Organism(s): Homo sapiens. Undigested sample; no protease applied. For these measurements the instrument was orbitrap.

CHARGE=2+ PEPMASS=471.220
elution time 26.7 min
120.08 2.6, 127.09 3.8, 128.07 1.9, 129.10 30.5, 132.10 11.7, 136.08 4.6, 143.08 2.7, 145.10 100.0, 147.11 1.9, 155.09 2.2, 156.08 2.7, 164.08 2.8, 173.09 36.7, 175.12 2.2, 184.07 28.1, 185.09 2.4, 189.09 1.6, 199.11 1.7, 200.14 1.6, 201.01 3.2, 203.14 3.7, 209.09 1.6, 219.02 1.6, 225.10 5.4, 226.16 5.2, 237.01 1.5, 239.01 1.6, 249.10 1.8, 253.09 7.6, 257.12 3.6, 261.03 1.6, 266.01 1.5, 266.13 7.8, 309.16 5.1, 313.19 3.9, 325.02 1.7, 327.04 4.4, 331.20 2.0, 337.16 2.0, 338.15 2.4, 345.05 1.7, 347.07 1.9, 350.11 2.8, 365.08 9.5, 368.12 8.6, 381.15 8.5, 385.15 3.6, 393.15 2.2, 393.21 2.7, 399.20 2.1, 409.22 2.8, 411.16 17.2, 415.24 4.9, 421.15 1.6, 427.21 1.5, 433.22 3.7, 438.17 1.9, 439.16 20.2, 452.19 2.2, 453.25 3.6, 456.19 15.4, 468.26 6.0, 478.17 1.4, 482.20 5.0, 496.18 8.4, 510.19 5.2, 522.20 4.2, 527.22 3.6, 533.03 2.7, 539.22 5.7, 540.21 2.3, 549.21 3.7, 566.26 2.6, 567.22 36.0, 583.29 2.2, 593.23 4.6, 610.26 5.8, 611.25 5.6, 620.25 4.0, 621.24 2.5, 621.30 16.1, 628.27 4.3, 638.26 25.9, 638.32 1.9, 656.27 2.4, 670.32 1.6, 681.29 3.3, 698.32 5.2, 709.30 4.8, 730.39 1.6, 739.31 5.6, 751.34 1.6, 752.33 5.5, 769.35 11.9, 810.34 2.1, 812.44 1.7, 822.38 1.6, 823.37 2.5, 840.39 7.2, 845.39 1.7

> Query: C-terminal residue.
Leucine or isoleucine, written L/I.

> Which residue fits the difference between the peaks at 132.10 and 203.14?
The distance between the peaks is 71.04, which fits the residue mass of alanine (A), 71.04.

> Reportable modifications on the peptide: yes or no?
No.

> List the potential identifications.
TAADDHQAL 99%

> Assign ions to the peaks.
132.10 (y1) | 203.14 (y2) | 331.20 (y3) | 468.26 (y4) | 583.29 (y5) | 698.32 (y6) | 769.35 (y7) | 840.39 (y8) | 173.09 (b2) | 611.25 (b6) | 739.31 (b7) | 810.34 (b8) | 313.19 (y3-H2O) | 566.26 (y5-NH3) | 681.29 (y6-NH3) | 751.34 (y7-H2O) | 752.33 (y7-NH3) | 822.38 (y8-H2O) | 823.37 (y8-NH3) | 593.23 (b6-H2O) | 145.10 (a2) | 337.16 (internal HQA) | 368.12 (internal DDH) | 381.15 (internal DHQ) | 439.16 (internal ADDH) | 452.19 (internal DHQA) | 496.18 (internal DDHQ)